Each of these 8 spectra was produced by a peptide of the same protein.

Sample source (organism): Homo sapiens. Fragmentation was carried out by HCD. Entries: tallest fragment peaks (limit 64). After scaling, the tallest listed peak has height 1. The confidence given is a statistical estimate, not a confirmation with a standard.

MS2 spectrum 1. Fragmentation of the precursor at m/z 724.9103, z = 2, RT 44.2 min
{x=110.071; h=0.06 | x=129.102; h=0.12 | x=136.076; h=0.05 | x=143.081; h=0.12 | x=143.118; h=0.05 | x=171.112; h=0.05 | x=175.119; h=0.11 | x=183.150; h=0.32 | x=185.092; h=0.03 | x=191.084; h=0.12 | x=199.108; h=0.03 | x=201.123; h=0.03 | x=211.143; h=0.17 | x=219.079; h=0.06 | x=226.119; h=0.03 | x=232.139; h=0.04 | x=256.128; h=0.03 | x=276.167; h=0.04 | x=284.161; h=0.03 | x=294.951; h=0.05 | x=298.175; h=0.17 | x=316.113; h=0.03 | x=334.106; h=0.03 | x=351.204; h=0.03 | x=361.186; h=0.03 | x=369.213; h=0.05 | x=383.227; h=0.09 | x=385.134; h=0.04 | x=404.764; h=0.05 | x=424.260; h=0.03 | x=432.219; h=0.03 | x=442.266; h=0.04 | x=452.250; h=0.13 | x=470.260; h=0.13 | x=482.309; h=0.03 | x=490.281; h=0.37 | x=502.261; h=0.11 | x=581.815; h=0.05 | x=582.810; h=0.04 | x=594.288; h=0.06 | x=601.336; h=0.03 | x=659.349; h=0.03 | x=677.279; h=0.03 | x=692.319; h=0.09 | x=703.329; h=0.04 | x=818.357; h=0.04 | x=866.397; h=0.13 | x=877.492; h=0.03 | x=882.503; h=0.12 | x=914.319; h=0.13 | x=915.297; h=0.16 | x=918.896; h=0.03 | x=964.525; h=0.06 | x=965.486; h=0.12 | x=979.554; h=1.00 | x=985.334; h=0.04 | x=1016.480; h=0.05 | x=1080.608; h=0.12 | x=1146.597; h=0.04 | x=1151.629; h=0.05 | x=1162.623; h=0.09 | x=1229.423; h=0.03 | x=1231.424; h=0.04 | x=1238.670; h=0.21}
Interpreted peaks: 175.119: y1; 276.167: y2; 502.261: y4; 882.503: y8; 979.554: y9; 490.281: y9^2; 1080.608: y10; 1151.629: y11; 1238.670: y12; 211.143: b2; 298.175: b3; 369.213: b4; 470.260: b5; 351.204: b4-H2O; 452.250: b5-H2O; 183.150: a2; 442.266: a5; 171.112: int(TP-CO); 199.108: int(TP); 201.123: int(IS)
Top candidate: PISATPPALVPETR
Probability: 99%
Also possible: none found

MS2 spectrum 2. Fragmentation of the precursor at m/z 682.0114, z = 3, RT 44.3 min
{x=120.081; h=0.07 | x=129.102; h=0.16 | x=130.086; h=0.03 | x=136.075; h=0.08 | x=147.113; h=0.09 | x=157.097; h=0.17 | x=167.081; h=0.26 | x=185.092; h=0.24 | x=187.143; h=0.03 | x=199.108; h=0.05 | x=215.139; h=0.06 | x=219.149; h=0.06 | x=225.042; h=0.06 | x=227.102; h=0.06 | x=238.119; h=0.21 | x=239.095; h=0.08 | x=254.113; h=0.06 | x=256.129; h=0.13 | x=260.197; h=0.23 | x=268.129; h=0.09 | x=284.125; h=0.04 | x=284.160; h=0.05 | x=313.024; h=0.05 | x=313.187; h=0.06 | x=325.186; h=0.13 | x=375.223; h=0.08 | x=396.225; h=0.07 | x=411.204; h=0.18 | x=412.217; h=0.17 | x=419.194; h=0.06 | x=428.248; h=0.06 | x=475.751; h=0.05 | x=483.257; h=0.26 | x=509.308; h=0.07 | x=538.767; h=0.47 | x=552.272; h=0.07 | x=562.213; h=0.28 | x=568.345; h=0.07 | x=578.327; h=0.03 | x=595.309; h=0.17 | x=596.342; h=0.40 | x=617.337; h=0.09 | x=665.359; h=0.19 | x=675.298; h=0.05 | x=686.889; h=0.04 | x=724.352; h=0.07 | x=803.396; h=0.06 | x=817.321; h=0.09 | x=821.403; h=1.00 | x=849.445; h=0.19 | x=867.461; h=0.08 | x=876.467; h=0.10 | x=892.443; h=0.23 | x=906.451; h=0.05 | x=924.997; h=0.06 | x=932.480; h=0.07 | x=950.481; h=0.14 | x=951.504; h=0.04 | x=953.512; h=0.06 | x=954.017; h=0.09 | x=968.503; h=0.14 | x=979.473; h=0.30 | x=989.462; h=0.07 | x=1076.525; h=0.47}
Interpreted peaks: 147.113: y1; 260.197: y2; 375.223: y3; 595.309: y5; 724.352: y6; 821.403: y7; 411.204: y7^2; 892.443: y8; 979.473: y9; 1076.525: y10; 538.767: y10^2; 185.092: b2; 284.160: b3; 412.217: b4; 483.257: b5; 596.342: b6; 867.461: b9; 968.503: b10; 129.102: y1-H2O; 130.086: y1-NH3; 803.396: y7-H2O; 167.081: b2-H2O; 578.327: b6-H2O; 665.359: b7-H2O; 849.445: b9-H2O; 157.097: a2; 568.345: a6; 199.108: int(TP); 227.102: int(PE); 238.119: int(PSA-H2O); 256.129: int(PSA); 284.125: int(PEG); 313.187: int(QAI); 325.186: int(PVQ); 396.225: int(PVQA); 509.308: int(PVQAI); 562.213: int(PEGYD); 675.298: int(PEGYDL); 136.075: imm(Y)
Top candidate: SPVQAISPSTPSAPEGYDLK
Probability: 98%
Also possible: none found

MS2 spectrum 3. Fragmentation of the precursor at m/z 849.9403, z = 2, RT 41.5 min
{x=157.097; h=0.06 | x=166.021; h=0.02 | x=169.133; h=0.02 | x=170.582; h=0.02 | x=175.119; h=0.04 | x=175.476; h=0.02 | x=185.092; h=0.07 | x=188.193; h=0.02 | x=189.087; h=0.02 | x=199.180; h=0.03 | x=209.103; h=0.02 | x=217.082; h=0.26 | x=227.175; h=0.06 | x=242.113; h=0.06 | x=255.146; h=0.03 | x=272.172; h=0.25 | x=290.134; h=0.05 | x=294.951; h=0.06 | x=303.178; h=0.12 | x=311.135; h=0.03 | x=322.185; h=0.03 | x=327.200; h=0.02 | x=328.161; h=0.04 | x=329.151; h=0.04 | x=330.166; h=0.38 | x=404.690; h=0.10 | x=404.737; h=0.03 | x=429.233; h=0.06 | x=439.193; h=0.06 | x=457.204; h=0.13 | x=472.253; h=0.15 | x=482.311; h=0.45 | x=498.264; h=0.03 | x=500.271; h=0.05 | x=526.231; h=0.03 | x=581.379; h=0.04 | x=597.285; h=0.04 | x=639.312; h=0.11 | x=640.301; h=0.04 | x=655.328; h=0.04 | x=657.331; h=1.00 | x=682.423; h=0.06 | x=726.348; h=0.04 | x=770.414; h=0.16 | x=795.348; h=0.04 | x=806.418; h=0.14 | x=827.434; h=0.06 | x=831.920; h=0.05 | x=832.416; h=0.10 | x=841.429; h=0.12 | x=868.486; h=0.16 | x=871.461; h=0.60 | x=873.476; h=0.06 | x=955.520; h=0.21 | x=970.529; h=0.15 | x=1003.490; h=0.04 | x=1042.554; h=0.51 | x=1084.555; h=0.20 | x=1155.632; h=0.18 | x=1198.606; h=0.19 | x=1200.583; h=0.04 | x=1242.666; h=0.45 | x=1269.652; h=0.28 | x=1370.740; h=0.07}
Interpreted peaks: 175.119: y1; 272.172: y2; 482.311: y4; 581.379: y5; 682.423: y6; 868.486: y8; 955.520: y9; 1042.554: y10; 1155.632: y11; 1242.666: y12; 1370.740: y13; 806.418: y16^2; 185.092: b2; 242.113: b3; 329.151: b4; 457.204: b5; 255.146: y2-NH3; 311.135: b4-H2O; 439.193: b5-H2O; 526.231: b6-H2O; 639.312: b7-H2O; 640.301: b7-NH3; 726.348: b8-H2O; 157.097: a2; 841.429: precursor-NH3^2; 330.166: int(ETV)
Top candidate: SPGSQSLSSGETVPIPR
Probability: 99%
Also possible: none found

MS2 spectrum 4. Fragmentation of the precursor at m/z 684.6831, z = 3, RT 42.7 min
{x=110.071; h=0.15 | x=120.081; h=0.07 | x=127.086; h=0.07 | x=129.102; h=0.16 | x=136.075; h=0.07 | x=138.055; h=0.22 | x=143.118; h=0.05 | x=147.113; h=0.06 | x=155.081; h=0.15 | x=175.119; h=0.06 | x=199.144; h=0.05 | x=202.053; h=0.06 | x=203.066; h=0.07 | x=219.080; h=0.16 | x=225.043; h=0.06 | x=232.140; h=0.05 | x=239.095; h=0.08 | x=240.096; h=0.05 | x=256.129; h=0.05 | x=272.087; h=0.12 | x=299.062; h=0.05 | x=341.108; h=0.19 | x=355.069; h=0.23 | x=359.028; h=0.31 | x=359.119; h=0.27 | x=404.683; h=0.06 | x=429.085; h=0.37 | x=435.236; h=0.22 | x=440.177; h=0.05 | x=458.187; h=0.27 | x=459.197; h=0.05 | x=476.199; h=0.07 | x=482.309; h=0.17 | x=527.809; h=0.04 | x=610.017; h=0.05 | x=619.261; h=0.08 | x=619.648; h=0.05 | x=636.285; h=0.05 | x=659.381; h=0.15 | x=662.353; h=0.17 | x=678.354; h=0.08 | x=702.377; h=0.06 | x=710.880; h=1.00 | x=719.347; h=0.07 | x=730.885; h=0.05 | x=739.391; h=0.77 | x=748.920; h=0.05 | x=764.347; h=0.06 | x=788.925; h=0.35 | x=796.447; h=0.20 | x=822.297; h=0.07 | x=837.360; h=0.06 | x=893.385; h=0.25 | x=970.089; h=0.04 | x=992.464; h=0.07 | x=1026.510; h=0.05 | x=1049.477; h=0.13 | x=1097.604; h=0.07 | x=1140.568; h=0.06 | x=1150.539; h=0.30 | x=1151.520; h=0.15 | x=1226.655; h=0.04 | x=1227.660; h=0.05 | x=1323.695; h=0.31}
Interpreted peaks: 175.119: y1; 232.140: y2; 659.381: y6; 796.447: y7; 1097.604: y10; 1226.655: y11; 1323.695: y12; 662.353: y12^2; 710.880: y13^2; 739.391: y14^2; 788.925: y15^2; 203.066: b2; 476.199: b5; 272.087: b3-H2O; 359.119: b4-H2O; 458.187: b5-H2O; 127.086: int(GP-CO); 155.081: int(GP); 199.144: int(VV); 110.071: imm(H); 1227.660: y11 13C
Top candidate: N[Deamidated]SSSVVGPPETSLHTVVQGR
Probability: 99%
Also possible: none found

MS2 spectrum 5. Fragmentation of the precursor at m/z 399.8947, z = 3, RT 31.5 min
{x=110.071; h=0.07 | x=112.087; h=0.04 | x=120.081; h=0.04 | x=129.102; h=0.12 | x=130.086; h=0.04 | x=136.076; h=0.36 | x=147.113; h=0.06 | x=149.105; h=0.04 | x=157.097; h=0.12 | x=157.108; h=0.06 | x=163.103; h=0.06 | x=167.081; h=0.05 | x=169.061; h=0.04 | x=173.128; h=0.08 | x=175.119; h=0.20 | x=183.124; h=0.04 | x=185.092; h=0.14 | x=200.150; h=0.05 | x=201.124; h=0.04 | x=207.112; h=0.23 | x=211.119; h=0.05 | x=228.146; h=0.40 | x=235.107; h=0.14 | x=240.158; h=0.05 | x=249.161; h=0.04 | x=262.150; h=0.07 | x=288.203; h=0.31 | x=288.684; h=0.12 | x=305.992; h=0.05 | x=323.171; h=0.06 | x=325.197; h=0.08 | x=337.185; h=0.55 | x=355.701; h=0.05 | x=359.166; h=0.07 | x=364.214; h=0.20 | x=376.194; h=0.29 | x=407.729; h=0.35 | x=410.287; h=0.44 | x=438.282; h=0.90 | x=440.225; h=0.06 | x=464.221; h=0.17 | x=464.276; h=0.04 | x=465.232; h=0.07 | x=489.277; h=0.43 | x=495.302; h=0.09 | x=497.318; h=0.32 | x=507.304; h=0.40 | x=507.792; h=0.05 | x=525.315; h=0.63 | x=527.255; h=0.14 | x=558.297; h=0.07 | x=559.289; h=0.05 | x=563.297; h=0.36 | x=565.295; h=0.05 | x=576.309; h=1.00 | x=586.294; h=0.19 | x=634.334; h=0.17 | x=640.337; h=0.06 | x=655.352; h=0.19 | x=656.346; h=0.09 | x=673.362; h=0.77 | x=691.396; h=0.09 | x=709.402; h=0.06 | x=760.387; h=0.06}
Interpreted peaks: 175.119: y1; 262.150: y2; 376.194: y3; 489.277: y4; 576.309: y5; 673.362: y6; 337.185: y6^2; 760.387: y7; 228.146: b2; 325.197: b3; 163.103: b3^2; 438.282: b4; 525.315: b5; 709.402: b7; 157.108: y1-H2O; 359.166: y3-NH3; 558.297: y5-H2O; 559.289: y5-NH3; 655.352: y6-H2O; 211.119: b2-NH3; 507.304: b5-H2O; 200.150: a2; 410.287: a4; 497.318: a5; 157.097: int(SP-CO); 167.081: int(SP-H2O); 173.128: int(LS-CO); 185.092: int(SP); 201.124: int(LS); 112.087: imm(R-NH3)
Top candidate: RAPLSPSLNSR
Probability: 99%
Also possible: none found

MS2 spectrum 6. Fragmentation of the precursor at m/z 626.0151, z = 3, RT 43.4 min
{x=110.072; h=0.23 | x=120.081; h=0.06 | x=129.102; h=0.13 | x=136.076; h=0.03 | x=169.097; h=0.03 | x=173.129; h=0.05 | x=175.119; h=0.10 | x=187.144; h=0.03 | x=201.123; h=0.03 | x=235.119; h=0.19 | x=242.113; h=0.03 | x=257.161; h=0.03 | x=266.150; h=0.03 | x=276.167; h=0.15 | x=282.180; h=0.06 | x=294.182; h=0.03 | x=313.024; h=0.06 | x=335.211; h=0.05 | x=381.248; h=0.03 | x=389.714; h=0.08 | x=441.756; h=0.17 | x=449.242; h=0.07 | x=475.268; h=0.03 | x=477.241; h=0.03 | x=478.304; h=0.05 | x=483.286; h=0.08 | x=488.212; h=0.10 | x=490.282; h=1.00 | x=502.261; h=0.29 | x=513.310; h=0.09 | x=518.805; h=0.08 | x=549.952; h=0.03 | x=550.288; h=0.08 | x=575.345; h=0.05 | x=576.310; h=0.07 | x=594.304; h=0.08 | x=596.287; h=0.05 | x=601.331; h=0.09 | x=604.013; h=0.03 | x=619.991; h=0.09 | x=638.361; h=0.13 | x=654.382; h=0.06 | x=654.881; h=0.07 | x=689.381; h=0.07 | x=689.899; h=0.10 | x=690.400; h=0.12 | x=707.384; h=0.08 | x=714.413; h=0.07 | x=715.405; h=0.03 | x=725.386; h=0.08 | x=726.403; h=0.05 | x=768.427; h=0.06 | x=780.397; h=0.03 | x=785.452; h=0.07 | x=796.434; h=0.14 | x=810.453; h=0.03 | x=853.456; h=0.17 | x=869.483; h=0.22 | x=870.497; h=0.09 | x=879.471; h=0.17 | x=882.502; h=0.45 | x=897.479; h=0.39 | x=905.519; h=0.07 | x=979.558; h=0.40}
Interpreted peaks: 175.119: y1; 276.167: y2; 502.261: y4; 601.331: y5; 714.413: y6; 785.452: y7; 882.502: y8; 441.756: y8^2; 979.558: y9; 490.282: y9^2; 768.427: y15^2; 638.361: b6; 796.434: b8; 897.479: b9; 449.242: b9^2; 707.384: b7-H2O; 389.714: b8-H2O^2; 879.471: b9-H2O; 869.483: a9; 169.097: int(PA); 173.129: int(IS-CO); 201.123: int(IS); 266.150: int(PPA); 282.180: int(PAL); 381.248: int(PALV); 478.304: int(PPALV)
Top candidate: SRPSPISATPPALVPETR
Probability: 99%
Also possible: none found

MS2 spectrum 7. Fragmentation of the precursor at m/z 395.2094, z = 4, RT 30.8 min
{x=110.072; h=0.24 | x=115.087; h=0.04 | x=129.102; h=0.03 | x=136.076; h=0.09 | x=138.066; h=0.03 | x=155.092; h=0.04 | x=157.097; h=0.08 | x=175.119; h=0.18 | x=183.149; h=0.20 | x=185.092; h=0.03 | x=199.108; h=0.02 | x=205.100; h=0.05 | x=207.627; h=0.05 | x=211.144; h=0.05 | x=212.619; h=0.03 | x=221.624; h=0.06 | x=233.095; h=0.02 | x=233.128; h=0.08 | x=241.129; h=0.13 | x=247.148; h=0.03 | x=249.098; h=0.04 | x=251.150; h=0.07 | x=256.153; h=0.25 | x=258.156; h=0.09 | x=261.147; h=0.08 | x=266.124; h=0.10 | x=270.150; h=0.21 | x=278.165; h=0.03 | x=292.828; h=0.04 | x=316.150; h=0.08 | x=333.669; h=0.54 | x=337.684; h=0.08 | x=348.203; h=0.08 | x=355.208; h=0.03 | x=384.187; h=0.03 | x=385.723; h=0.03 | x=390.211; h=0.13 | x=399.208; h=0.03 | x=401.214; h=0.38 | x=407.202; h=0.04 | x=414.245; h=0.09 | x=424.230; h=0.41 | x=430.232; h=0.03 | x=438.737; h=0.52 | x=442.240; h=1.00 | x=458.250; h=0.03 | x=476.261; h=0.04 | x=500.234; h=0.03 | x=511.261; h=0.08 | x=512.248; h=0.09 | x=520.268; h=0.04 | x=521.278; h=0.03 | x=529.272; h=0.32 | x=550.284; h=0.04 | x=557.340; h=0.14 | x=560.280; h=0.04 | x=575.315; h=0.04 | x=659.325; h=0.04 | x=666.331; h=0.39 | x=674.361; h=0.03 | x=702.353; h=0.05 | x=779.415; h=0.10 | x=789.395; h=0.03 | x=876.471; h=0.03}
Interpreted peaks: 175.119: y1; 401.214: y3; 529.272: y4; 666.331: y5; 333.669: y5^2; 779.415: y6; 390.211: y6^2; 876.471: y7; 438.737: y7^2; 292.828: y7^3; 520.268: y8^2; 258.156: b2; 355.208: b3; 442.240: b4; 221.624: b4^2; 270.150: b5^2; 702.353: b6; 384.187: y3-NH3; 511.261: y4-H2O; 512.248: y4-NH3; 560.280: y9-NH3^2; 241.129: b2-NH3; 424.230: b4-H2O; 212.619: b4-H2O^2; 521.278: b5-H2O; 261.147: b5-H2O^2; 414.245: a4; 674.361: a6; 157.097: int(PS-CO); 183.149: int(PL-CO); 185.092: int(PS); 211.144: int(PL); 251.150: int(LH); 266.124: int(HQ); 348.203: int(PLH); 476.261: int(PLHQ); 110.072: imm(H); 136.076: imm(Y)
Top candidate: TRPSPYPLHQPER
Probability: 99%
Also possible: none found

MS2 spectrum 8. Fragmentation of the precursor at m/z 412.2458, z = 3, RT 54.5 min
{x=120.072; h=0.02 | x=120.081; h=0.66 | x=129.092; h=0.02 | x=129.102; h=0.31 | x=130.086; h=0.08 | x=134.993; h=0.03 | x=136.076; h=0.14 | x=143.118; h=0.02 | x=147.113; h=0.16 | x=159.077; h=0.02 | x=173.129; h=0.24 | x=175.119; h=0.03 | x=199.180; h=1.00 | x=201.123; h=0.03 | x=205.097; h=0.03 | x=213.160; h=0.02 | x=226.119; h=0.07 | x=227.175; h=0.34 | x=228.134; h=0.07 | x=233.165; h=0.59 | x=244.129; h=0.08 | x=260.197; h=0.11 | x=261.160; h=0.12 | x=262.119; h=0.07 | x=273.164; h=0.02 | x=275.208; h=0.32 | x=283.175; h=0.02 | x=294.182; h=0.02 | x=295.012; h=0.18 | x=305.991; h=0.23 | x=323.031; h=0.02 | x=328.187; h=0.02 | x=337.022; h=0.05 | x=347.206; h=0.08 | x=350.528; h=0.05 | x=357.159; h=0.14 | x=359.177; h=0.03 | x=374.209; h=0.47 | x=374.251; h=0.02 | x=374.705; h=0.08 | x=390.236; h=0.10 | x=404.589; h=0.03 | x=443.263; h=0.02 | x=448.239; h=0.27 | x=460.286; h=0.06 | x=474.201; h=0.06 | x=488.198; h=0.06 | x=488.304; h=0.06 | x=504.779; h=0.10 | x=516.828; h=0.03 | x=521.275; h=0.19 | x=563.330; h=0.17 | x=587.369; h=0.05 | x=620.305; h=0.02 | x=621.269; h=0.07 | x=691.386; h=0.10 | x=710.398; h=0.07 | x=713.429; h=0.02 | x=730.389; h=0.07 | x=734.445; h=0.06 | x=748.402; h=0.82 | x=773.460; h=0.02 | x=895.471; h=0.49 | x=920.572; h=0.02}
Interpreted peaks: 147.113: y1; 275.208: y2; 390.236: y3; 521.275: y4; 691.386: y6; 748.402: y7; 374.705: y7^2; 895.471: y8; 448.239: y8^2; 504.779: y9^2; 227.175: b2; 129.102: y1-H2O; 130.086: y1-NH3; 730.389: y7-H2O; 199.180: a2; 205.097: int(FG); 228.134: int(GGL); 233.165: int(IF-CO); 244.129: int(DK); 261.160: int(IF); 262.119: int(FGG); 359.177: int(GGLM); 120.081: imm(F)
Top candidate: LIIFGGLMDKK
Probability: 99%
Also possible: none found

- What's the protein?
  F-box only protein 42 (FBXO42, Q6P3S6).

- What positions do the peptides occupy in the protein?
  TRPSPYPLHQPER (193-205), RAPLSPSLNSR (361-371), SRPSPISATPPALVPETR (370-387), PISATPPALVPETR (374-387), SPVQAISPSTPSAPEGYDLK (458-477), SPGSQSLSSGETVPIPR (587-603), NSSSVVGPPETSLHTVVQGR (666-685), LIIFGGLMDKK (688-698).

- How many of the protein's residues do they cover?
  covered=108; length=717 residues; coverage=15%